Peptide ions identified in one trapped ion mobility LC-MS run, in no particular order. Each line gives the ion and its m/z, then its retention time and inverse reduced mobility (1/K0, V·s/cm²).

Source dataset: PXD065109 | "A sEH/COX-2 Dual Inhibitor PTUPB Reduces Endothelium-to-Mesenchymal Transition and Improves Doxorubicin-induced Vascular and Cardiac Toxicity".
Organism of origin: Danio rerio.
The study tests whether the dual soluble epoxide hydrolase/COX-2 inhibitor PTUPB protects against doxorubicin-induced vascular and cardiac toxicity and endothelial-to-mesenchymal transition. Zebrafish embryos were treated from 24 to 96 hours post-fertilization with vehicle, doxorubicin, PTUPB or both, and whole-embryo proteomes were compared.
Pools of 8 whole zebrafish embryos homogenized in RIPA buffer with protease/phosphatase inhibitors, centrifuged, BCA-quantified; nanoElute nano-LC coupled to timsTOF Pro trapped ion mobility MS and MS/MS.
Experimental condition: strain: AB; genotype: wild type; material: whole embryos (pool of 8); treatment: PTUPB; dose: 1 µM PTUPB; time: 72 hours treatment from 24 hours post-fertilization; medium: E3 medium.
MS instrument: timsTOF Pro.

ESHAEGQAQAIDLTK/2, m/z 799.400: 26.1 min, 1/K0 0.998
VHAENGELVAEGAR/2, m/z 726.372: 23.7 min, 1/K0 0.958
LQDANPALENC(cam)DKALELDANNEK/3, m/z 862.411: 60.1 min, 1/K0 0.918
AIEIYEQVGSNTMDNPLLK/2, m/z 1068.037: 64.9 min, 1/K0 1.186
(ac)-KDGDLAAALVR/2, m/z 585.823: 57.9 min, 1/K0 0.864
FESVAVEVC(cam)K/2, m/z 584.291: 51.6 min, 1/K0 0.854
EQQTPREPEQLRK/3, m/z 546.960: 20.7 min, 1/K0 0.726
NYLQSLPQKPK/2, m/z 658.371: 62.7 min, 1/K0 0.951
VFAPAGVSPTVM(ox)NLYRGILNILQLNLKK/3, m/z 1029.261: 69.8 min, 1/K0 1.212
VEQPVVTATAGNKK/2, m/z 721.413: 22.6 min, 1/K0 1.010
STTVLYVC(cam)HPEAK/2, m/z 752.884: 29.2 min, 1/K0 1.008
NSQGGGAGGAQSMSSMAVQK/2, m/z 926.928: 25.8 min, 1/K0 1.071
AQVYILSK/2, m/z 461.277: 31.8 min, 1/K0 0.775
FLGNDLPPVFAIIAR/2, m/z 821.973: 68.4 min, 1/K0 1.027
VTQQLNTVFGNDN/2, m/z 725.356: 40.6 min, 1/K0 0.944
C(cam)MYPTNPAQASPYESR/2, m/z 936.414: 46.6 min, 1/K0 1.070
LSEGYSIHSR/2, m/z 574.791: 22.9 min, 1/K0 0.892
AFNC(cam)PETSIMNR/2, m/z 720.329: 53.0 min, 1/K0 0.952
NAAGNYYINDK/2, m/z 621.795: 25.3 min, 1/K0 0.890
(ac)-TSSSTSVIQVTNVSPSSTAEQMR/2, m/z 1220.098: 43.3 min, 1/K0 1.329
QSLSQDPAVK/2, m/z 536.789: 22.2 min, 1/K0 0.832
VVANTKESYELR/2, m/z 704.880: 24.6 min, 1/K0 0.991
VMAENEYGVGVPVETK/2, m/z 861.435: 52.6 min, 1/K0 1.046
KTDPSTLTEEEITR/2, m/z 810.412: 58.1 min, 1/K0 1.013
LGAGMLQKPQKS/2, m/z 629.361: 25.6 min, 1/K0 0.926
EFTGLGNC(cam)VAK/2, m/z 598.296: 51.7 min, 1/K0 0.883
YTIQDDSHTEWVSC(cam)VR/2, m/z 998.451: 63.5 min, 1/K0 1.117
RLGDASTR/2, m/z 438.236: 57.7 min, 1/K0 0.765
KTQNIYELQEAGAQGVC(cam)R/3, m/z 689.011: 60.7 min, 1/K0 0.921
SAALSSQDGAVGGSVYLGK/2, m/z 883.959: 50.7 min, 1/K0 1.052
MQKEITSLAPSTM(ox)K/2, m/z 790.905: 60.5 min, 1/K0 1.049
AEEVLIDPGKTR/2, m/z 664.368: 29.3 min, 1/K0 0.979
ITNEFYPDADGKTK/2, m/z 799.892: 60.0 min, 1/K0 1.037
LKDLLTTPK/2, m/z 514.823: 29.9 min, 1/K0 0.852
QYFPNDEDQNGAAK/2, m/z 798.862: 25.5 min, 1/K0 0.988
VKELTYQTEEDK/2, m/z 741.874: 23.1 min, 1/K0 0.982
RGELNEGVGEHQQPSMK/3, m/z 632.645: 22.8 min, 1/K0 0.849
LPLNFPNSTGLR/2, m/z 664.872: 64.8 min, 1/K0 0.918
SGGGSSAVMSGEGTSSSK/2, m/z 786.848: 20.0 min, 1/K0 0.975
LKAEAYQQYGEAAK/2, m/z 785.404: 25.0 min, 1/K0 1.003
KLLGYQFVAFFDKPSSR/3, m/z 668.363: 68.9 min, 1/K0 0.910
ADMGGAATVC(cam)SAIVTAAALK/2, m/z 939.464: 64.9 min, 1/K0 1.144
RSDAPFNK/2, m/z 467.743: 19.0 min, 1/K0 0.780
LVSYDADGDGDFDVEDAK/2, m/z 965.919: 50.1 min, 1/K0 1.097
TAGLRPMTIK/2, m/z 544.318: 28.4 min, 1/K0 0.852